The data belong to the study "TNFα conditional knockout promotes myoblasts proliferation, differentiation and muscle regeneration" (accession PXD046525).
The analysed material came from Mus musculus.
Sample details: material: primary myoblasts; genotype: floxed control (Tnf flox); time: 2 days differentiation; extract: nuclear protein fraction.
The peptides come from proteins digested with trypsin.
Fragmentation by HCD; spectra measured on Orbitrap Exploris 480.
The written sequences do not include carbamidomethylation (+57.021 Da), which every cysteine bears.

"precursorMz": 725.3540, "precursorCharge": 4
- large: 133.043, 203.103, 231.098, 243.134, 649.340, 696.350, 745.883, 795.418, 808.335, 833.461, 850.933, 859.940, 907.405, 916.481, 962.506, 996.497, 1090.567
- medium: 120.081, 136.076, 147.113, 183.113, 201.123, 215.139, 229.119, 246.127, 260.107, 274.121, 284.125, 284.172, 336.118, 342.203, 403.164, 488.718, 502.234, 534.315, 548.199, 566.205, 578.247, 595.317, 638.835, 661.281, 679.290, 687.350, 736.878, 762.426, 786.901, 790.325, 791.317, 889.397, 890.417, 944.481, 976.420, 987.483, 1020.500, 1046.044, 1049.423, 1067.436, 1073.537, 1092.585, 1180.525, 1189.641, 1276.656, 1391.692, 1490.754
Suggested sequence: TEYGDLEVCIEVVDSVQEAIDHIHK
Confidence: near certain
Molecular formula: C125H196N32O45S; Monoisotopic mass: 2897.3753 Da; Precursor error: +4.0 ppm; Explained intensity: 91%; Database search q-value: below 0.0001; From protein: Delta-1-pyrroline-5-carboxylate synthase (Aldh18a1, Q9Z110); Organism: Mus musculus; Measured neutral mass: 2897.387 Da; Residues the ladder does not order: T1-E2, Y3-D5, H22-I23
Fragment ions: 147.113 [y1]; 284.172 [y2]; 534.315 [y4]; 649.340 [y5]; 762.426 [y6]; 833.461 [y7]; 962.506 [y8]; 1090.567 [y9]; 1189.641 [y10]; 595.317 [y10^2]; 1276.656 [y11]; 638.835 [y11^2]; 1391.692 [y12]; 696.350 [y12^2]; 1490.754 [y13]; 745.883 [y13^2]; 795.418 [y14^2]; 859.940 [y15^2]; 916.481 [y16^2]; 996.497 [y17^2]; 231.098 [b2]; 566.205 [b5]; 679.290 [b6]; 808.335 [b7]; 907.405 [b8]; 1067.436 [b9]; 1180.525 [b10]; 1073.537 [y9-NH3]; 687.350 [y12-H2O^2]; 736.878 [y13-H2O^2]; 786.901 [y14-NH3^2]; 850.933 [y15-H2O^2]; 987.483 [y17-H2O^2]; 548.199 [b5-H2O]; 661.281 [b6-H2O]; 790.325 [b7-H2O]; 889.397 [b8-H2O]; 1049.423 [b9-H2O]; 203.103 [a2]; 201.123 [internal DL-CO]; 215.139 [internal LE-CO]; 229.119 [internal DL]; 243.134 [internal LE]; 246.127 [internal CI-CO]; 260.107 [internal VC]; 274.121 [internal CI]; 336.118 [internal YGD]; 342.203 [internal LEV]; 403.164 [internal CIE]; 502.234 [internal LEVC]; 133.043 [C(cam) immonium]; 136.076 [Y immonium]